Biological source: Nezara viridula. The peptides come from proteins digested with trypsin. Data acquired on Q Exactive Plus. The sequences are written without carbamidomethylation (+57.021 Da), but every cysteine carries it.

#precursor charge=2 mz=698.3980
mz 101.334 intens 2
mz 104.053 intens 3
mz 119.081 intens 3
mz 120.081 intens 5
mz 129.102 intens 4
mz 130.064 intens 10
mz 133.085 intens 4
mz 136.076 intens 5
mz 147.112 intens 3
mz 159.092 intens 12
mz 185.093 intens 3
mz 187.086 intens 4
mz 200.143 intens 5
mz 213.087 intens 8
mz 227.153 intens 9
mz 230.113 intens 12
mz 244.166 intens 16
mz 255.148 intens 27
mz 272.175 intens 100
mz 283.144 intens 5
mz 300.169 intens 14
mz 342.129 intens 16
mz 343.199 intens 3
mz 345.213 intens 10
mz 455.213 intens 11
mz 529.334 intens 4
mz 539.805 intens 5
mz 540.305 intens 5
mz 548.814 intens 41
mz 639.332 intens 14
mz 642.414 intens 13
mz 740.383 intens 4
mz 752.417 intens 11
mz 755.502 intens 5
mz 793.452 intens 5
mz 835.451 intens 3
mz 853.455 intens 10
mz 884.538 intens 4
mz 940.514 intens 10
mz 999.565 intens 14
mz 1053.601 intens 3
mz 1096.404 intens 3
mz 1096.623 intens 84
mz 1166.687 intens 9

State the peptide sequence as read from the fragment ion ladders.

The neutral mass of the precursor (m/z 698.3980, 2+) is 1394.781 Da.

y ladder, read from the C-terminal end, beginning with water plus a proton (19.018):
y1 147.112: +128.094 = K
y2 244.166: +97.054 = P
y3 345.213: +101.047 = T
y5 529.334: +184.121 = perhaps A + L/I (order unknown)
y6 642.414: +113.080 = L/I
y7 755.502: +113.088 = L/I
y8 884.538: +129.036 = E
y9 999.565: +115.027 = D
y10 1096.623: +97.058 = P
Intact peptide (MH+) less the final y ion: 299.17 = perhaps L/I + W (order unknown)

These singly charged ions give only part of the sequence: [299.17]PDELL[184.121]TPK. L is written for L/I.

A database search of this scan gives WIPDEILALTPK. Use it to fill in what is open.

WI accounts for the 299.17 gap (calc. 299.163).
AL accounts for the 184.121 gap (calc. 184.121).
Its calculated mass is 1394.781 Da, and the precursor gives 1394.781.

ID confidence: 99%
Labelled peaks: a2+ at 272.18 | y10+ at 1096.62 | y10++ at 548.81 | y2+ at 244.17 | int PDE at 342.13 | b2+ at 300.17 | int PDEILA at 639.33 | y9+ at 999.57 | y6+ at 642.41 | imm. W at 159.09 | int IPDE at 455.21 | y3+ at 345.21 | int PD at 213.09 | y10-NH3++ at 540.31 | y7+ at 755.50 | y10-H2O++ at 539.81 | y5+ at 529.33 | y8+ at 884.54 | y1-H2O+ at 129.10 | y1+ at 147.11 | int PD-CO at 185.09